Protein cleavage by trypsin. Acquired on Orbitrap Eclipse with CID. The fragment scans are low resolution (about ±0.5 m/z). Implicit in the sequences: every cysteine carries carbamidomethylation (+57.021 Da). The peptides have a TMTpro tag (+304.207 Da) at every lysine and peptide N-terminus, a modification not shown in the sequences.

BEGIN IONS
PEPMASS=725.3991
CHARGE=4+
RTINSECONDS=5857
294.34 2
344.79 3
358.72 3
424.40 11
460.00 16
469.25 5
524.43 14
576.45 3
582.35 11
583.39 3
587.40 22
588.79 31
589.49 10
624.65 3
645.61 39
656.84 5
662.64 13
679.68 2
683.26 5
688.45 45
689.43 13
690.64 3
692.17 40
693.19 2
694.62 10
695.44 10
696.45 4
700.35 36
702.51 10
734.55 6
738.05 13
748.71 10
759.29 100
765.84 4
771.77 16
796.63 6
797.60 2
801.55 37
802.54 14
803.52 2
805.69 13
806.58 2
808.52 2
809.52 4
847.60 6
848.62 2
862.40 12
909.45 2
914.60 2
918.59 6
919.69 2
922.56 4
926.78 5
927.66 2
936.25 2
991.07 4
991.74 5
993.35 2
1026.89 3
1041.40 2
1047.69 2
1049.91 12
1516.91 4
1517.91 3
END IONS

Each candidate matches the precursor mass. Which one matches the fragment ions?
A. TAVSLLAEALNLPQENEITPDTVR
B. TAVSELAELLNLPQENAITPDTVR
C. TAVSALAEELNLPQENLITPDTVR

Best fit: C

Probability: 0.99
Peak labels:
294.34  y5^2+
344.79  y6^2+
424.40  b6^2+
460.00  b7^2+
524.43  b8^2+
576.45  b3
587.40  y5
588.79  b9^2+
645.61  b10^2+ or b4-H2O
688.45  y6
689.43  y6 M+1
692.17  y12^2+
702.51  b11^2+
734.55  b5
748.71  y13^2+
759.29  b12^2+
796.63  y14-H2O^2+
801.55  y7
802.54  y7 M+1
805.69  y14^2+
847.60  b6
848.62  b6 M+1
862.40  y15^2+ or b14-H2O^2+
914.60  y8
918.59  b7
919.69  b7 M+1
926.78  y16^2+
936.25  b15^2+
991.07  y17^2+
993.35  b16^2+
1026.89  y18^2+
1047.69  b8
1049.91  b17^2+
1516.91  b12
1517.91  b12 M+1